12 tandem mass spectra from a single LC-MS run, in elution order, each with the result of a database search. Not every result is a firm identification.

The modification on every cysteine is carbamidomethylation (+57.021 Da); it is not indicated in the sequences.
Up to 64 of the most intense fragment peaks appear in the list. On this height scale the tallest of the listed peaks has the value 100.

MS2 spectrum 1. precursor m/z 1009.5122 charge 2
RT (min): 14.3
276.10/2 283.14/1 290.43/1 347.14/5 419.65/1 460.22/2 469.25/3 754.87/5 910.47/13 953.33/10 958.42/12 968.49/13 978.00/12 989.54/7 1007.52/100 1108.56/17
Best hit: M(ox)QAILEAHTPPSGSLGAGHK
Probability: 90%
Explained peaks: 1007.52 [y11], 910.47 [y10], 347.14 [b3], 469.25 [y5], 460.22 [b4], 276.10 [b2], 283.14 [b3-CH4SO]

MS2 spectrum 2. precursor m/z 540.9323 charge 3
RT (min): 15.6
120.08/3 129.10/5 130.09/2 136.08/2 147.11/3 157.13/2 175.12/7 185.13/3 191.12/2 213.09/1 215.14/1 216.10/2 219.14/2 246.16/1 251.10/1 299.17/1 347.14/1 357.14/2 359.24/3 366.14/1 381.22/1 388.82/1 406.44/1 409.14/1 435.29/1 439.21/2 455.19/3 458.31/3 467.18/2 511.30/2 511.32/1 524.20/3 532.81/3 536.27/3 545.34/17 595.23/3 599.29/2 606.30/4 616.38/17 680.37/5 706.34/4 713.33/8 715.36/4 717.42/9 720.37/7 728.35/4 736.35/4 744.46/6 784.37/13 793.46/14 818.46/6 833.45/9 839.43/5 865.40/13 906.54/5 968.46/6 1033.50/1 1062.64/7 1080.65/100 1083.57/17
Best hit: TNDAAGDGTTTASVLAR
Probability: 99%
Explained peaks: 616.38 [y6], 545.34 [y5], 717.42 [y7], 175.12 [y1], 818.46 [y8], 458.31 [y4], 359.24 [y3], 455.19 [b5-H2O], 216.10 [b2], 246.16 [y2]

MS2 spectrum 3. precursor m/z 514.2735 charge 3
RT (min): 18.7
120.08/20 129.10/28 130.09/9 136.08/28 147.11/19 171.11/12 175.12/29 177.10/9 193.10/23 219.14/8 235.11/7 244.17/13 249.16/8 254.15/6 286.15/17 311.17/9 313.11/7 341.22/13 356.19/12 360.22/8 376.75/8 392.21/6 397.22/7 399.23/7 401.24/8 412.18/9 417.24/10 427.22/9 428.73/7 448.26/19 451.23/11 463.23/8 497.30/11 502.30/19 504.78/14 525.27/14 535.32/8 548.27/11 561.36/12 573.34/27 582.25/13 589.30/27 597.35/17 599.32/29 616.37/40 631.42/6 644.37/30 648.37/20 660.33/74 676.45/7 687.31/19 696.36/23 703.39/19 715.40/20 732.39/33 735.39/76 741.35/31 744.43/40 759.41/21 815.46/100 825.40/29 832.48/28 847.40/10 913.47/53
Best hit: AVAEAAGGAGAAAAAAAAAK
Probability: 90%
Explained peaks: 735.39 [y19(2+)], 644.37 [y8], 129.10 [y1-H2O], 573.34 [y7], 715.40 [y9], 502.30 [y6], 147.11 [y1], 171.11 [b2], 130.09 [y1-NH3], 360.22 [y4]

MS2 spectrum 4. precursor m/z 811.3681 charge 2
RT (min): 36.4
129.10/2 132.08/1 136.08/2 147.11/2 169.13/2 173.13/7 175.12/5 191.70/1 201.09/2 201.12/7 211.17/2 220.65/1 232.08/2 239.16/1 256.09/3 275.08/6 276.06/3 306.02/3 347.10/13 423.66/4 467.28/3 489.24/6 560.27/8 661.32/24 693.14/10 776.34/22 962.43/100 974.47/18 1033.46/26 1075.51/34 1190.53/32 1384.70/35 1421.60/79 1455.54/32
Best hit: TVACDIWDTAGQER
Probability: 99%
Explained peaks: 962.43 [y8], 1421.60 [y12], 1075.51 [y9], 1190.53 [b11], 661.32 [y6], 776.34 [y7], 347.10 [int ACD], 560.27 [y5], 173.13 [a2], 201.12 [b2], 489.24 [y4], 175.12 [y1], 276.06 [int CD], 232.08 [int AC]

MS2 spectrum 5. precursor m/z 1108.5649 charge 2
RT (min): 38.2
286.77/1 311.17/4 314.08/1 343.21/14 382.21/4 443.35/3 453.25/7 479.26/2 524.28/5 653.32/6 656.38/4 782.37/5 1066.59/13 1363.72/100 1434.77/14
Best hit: APAAAAAEEAPAEPDVVVVDPAR
Probability: 90%
Explained peaks: 1363.72 [y13], 343.21 [y3], 1434.77 [y14], 1066.59 [y10], 453.25 [b6], 782.37 [b9], 524.28 [b7], 656.38 [y6], 311.17 [b4], 382.21 [b5]

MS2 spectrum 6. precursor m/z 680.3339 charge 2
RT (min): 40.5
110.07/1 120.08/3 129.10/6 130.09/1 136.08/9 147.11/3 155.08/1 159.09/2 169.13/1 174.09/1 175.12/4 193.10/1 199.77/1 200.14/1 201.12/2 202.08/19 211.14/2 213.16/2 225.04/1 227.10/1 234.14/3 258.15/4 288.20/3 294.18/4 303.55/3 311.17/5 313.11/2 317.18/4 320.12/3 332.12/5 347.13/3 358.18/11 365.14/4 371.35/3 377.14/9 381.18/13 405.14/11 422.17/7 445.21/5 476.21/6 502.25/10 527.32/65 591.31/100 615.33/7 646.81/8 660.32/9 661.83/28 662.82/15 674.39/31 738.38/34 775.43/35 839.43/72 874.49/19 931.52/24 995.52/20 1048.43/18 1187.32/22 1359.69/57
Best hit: SNYGVTFPLM(ox)SK
Probability: 99%
Explained peaks: 591.31 [y5], 839.43 [y7], 527.32 [y5-CH4SO], 775.43 [y7-CH4SO], 738.38 [y6], 674.39 [y6-CH4SO], 931.52 [y9-CH4SO], 995.52 [y9], 202.08 [b2], 381.18 [y3], 405.14 [b4-NH3], 358.18 [int PLM(ox)], 136.08 [Y immonium], 422.17 [b4], 129.10 [y1-H2O], 445.21 [int PLM(ox)S], 258.15 [int GVT], 317.18 [y3-CH4SO], 365.14 [b3], 120.08 [F immonium], 347.13 [b3-H2O], 234.14 [y2], 147.11 [y1], 211.14 [int PL], 201.12 [int VT], 130.09 [y1-NH3], 174.09 [a2]

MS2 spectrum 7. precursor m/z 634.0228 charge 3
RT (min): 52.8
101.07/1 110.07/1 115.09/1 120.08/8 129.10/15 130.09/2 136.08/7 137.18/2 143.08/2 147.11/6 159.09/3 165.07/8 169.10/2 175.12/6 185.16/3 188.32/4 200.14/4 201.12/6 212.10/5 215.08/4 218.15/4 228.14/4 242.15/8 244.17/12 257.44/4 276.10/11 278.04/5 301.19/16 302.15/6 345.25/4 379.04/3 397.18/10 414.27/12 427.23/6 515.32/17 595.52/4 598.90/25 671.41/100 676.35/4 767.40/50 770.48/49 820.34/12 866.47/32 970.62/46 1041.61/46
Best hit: M(ox)QAGVDKLATVVGVTIGPK
Probability: 90%
Explained peaks: 671.41 [y7], 770.48 [y8], 866.47 [b9-CH4SO], 515.32 [y5], 301.19 [y3], 129.10 [y1-H2O], 414.27 [y4], 244.17 [y2], 276.10 [b2], 147.11 [y1], 212.10 [b2-CH4SO], 228.14 [int AGV], 130.09 [y1-NH3], 101.07 [Q immonium]

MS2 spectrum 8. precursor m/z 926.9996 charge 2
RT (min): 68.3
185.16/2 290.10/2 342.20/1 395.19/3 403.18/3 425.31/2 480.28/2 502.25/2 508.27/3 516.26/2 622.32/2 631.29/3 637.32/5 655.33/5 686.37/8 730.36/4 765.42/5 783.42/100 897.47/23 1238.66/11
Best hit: VLSSDIDLLNPPAELEK
Probability: 90%
Explained peaks: 783.42 [y7], 897.47 [y8], 1238.66 [y11], 686.37 [y6], 765.42 [y7-H2O], 637.32 [int PPAELE], 730.36 [b7], 395.19 [int PPAE], 403.18 [int LSSD], 508.27 [int PPAEL], 502.25 [b5], 185.16 [a2], 290.10 [int SSD], 342.20 [int IDL]

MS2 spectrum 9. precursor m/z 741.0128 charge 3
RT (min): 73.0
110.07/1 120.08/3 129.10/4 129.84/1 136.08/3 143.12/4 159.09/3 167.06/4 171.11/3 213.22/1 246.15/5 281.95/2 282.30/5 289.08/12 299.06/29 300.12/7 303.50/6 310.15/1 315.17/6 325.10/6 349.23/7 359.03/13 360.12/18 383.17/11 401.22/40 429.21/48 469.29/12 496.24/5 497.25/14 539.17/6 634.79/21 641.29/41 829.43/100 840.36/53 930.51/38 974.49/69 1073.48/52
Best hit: (pyro)-QFGIIVM(ox)TTSAGIM(ox)DHEEAR
Probability: 90%
Explained peaks: 840.36 [y15(2+)], 1073.48 [y9], 429.21 [b4], 641.29 [y5], 246.15 [y2], 120.08 [F immonium], 110.07 [H immonium]

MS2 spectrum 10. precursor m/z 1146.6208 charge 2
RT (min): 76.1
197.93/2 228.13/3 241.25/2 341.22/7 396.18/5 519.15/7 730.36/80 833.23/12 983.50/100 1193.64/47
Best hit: NILLATGSEVTPLPGVPIDEEK
Probability: 60%
Also possible: other (prob. 40%)
Explained peaks: 983.50 [y9], 730.36 [y6], 1193.64 [y11], 341.22 [b3], 228.13 [b2]

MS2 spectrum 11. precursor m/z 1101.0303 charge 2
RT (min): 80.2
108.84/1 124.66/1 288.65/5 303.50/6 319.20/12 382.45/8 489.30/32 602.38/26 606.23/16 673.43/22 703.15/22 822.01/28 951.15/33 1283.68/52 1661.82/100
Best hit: AGGTGM(ox)DPSQTSFFQALGIATK
Probability: 60%
Also possible: other (prob. 40%)
Explained peaks: 489.30 [y5], 602.38 [y6], 673.43 [y7], 319.20 [y3]

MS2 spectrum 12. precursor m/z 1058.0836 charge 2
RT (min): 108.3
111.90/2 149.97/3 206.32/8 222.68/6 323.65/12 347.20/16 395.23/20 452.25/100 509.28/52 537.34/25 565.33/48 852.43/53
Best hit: (pyro)-QGLIGIVLAQSPEFVAPHGAK
Probability: 60%
Also possible: other (prob. 40%)
Explained peaks: 452.25 [b5], 509.28 [y5], 565.33 [b6], 537.34 [a6], 395.23 [b4]

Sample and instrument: The sample under study is from Chlamydomonas reinhardtii. Cells disrupted with glass beads; membrane-enriched pellet solubilized in SDS/Laemmli, stacked in NuPAGE gel, in-gel trypsin digestion; nanoLC-MS/MS on a C18 column with 120-min gradient, Q Exactive HF, label-free. The sample: material: cells, membrane-enriched pellet; treatment: UV-B; time: 16 h; medium: High Salt Medium. Cleavage enzyme: trypsin. What were the spectra measured on? Q Exactive HF.